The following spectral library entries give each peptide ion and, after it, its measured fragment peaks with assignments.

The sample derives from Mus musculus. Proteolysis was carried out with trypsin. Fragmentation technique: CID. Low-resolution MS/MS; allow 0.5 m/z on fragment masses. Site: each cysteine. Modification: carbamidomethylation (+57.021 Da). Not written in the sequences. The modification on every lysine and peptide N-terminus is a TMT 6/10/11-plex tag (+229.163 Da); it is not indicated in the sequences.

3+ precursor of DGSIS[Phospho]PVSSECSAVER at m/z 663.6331
304.08 229 y2
370.84 179
384.64 304
400.42 310
403.22 198 y3
420.25 603
434.31 407
468.93 326 y8(2+)
474.15 170 y4
477.68 254 b8-98(2+)
483.32 289 b7(2+)
512.58 472 y9(2+)
526.83 212 b8(2+)
561.26 386 y5
576.67 185
585.56 156 b10-98(2+)
598.33 288
602.12 154 b4
605.88 164
610.83 272 y11(2+)
614.75 386
619.11 633
639.03 519
643.98 999
645.65 173
651.78 523
654.72 395
671.23 173 b5-98
721.17 539 y6
735.75 169
784.91 258 b13-18(2+)
788.40 135
794.10 276
843.39 384 b14(2+)
850.20 203 y7
867.38 192 b7-98
937.20 254 y8
965.25 231 b7
1024.17 446 y9
1034.31 132 b8-18
Assignment confidence: 90%
Close rivals: DGS[Phospho]ISPVSSECSAVER (10%)

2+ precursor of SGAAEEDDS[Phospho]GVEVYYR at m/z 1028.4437
445.19 134 b3
501.14 136 y3
516.21 160 b4
600.26 374 y4
645.32 190 b5
729.25 193 y5
774.12 192 b6
885.25 336 y7
889.36 999 b7
930.25 187
954.29 515 y8-98
955.42 99 y8-98 M+1
964.31 107
970.36 775
988.41 321
989.72 213
995.79 285
999.40 114
1004.17 631 b8
1005.26 111 b8 M+1
1006.20 100
1008.49 125
1010.52 195
1019.21 204 parent-18(2+)
1052.05 234
1069.52 833 y9-98
1073.24 294 b9-98
1167.44 201 y9
1184.29 190 y10-98
1313.42 101 y11-98
1327.70 146
1358.50 232 b12-98
1359.54 140 b12-98 M+1
1442.51 114 y12-98
1456.50 110 b12
1457.52 187 b13-98
1555.47 112 b13
1641.59 118 y15-98
1800.66 155
1801.68 108
Assignment confidence: 99%